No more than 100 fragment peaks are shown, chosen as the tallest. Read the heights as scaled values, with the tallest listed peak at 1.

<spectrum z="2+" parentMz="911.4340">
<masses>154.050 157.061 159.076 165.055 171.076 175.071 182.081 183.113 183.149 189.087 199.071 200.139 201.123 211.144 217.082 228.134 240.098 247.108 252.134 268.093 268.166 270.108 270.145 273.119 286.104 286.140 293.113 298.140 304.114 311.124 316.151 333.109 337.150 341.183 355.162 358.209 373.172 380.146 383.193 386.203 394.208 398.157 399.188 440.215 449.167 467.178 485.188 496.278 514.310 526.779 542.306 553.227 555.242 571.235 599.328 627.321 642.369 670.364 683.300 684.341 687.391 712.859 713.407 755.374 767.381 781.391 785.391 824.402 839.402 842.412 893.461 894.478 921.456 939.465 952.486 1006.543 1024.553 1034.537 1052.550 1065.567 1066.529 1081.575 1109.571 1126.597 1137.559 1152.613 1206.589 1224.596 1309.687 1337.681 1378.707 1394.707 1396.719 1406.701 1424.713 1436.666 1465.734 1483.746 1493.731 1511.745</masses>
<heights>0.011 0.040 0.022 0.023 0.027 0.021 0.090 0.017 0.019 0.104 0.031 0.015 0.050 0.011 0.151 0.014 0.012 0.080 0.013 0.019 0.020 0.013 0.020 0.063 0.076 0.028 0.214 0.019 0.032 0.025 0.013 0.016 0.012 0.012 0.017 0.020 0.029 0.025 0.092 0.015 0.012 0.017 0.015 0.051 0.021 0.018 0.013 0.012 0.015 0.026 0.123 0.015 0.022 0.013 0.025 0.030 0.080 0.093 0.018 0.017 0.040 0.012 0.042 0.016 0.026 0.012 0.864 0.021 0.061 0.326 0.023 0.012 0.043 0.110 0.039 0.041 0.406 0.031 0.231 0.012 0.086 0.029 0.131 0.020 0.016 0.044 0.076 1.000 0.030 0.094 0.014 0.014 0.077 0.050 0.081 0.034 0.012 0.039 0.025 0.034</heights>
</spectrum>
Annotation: y1 (182.081), y2 (311.124), y3 (398.157), y4 (485.188), y14 (1436.666), b2 (159.076), b3 (273.119), b4 (386.203), b5 (542.306), b6 (599.328), b7 (670.364), b8 (785.391), b9 (842.412), b10 (939.465), b11 (1052.550), b11^2 (526.779), b12 (1109.571), b13 (1224.596), b14 (1337.681), b15 (1424.713), b15^2 (712.859), b16 (1511.745), y2-H2O (293.113), y3-H2O (380.146), y4-H2O (467.178), b8-H2O (767.381), b9-H2O (824.402), b10-H2O (921.456), b11-H2O (1034.537), b13-H2O (1206.589), b15-H2O (1406.701), b16-H2O (1493.731), a4 (358.209), a5 (514.310), a7 (642.369), a11 (1024.553), a12 (1081.575), a14 (1309.687), a15 (1396.719), a16 (1483.746), int SS-H2O (157.061), int SS (175.071), int LS-H2O (183.113), int PL-CO (183.149), int SE-CO (189.087), int SE-H2O (199.071), int NI-CO (200.139), int LS (201.123), int PL (211.144), int SE (217.082), int NI (228.134), int GPL (268.166), int DGP (270.108), int SSE-H2O (286.104), int LGD (286.140), int DLS-H2O (298.140), int SSE (304.114), int DLS (316.151), int GDLS (373.172), int DGPL (383.193), int PLGDL (496.278)
Best match: SANIRGADGPLGDLSSEY
P(correct): 99%
Alternative assignments: nothing close
Mass error: -0.3 ppm
Cleavages seen: 16 of 17
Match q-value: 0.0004
Protein: Mitochondrial Ribosomal Protein, Small (mrps-22, Q9U3Q0)
Position in protein: 352-369
Species: Caenorhabditis elegans
Peptide ends: one end was not made by the enzyme

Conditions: The sample under study is from Caenorhabditis elegans. Experimental condition: strain: syp-4::ha(ie29); gfp::cosa-1(meIs8); genotype: HA-tagged SYP-4, GFP-tagged COSA-1; material: meiotic nuclei from germline; time: young adult (48 hours after L1); medium: peptone-enriched nematode growth medium with E. coli OP50; treatment: bait: anti-HA antibody (SYP-4::HA); extract: anti-HA immunoprecipitation, in-gel digestion. Protease used: chymotrypsin.